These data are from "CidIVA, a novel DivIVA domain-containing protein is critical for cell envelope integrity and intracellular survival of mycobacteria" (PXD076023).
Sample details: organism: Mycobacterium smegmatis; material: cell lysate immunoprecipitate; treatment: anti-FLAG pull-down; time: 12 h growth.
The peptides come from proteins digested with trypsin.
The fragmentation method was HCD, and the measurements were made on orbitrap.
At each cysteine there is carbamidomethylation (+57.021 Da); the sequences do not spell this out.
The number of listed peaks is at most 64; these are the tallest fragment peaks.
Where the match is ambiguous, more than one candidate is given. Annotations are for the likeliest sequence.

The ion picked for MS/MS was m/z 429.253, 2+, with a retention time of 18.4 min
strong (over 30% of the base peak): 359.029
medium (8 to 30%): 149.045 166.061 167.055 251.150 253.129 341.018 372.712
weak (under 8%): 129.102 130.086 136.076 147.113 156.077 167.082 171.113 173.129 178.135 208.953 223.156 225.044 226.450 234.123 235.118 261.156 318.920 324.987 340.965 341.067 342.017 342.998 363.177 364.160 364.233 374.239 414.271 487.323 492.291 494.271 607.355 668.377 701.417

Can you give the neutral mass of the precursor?
856.491 Da, found by subtracting 1.00728 from the m/z and multiplying the difference by 2.

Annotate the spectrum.
ion	m/z
y1 +H	156.077
y2 +P	253.129
y4 +LQ	494.271
y5 +L	607.355
y6^2 +H	372.712
b2 +IH	251.150
b3 +L	364.233
y2-H2O	235.118
y3-H2O	363.177
y3-NH3	364.160
a2	223.156
int HLLQ	492.291

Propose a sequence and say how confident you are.
IHLLQPH (99%)

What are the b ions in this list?
b2 and b3.

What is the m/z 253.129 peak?
The peak at m/z 253.129 is y2: the last 2 residues (PH), charge 1+.